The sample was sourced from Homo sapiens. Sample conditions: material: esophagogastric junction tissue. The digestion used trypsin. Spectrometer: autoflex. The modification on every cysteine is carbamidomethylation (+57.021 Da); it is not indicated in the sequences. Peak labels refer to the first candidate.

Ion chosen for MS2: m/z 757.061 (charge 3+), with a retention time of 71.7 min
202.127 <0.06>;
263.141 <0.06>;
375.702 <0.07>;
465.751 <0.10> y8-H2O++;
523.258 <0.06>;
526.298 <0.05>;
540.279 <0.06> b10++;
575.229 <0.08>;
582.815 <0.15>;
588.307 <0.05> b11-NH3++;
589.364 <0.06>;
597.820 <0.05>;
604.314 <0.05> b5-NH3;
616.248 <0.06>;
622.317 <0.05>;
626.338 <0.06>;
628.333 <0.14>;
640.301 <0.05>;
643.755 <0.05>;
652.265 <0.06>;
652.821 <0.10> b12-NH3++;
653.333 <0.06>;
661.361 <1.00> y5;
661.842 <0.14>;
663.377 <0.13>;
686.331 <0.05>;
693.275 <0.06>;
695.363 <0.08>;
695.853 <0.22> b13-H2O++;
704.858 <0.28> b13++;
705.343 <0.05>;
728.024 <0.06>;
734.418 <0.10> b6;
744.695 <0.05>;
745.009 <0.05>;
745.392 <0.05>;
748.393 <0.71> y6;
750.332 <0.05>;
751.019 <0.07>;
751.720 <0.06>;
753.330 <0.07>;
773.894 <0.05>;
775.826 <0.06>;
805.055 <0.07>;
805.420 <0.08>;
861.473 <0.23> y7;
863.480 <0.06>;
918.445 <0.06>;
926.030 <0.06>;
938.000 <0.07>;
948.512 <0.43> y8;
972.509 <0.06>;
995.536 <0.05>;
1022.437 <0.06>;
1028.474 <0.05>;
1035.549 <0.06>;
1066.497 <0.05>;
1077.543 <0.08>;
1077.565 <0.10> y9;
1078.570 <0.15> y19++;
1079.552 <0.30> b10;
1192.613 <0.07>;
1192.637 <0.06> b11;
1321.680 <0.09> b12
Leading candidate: LQELHLSSNGLESLSPEFLR
How sure: 0.90
Close rivals: none
Mods: none | Elemental formula: C100H161N27O33 | Monoisotopic mass: 2268.1750 Da | Organism: Homo sapiens | Precursor neutral mass: 2268.161 Da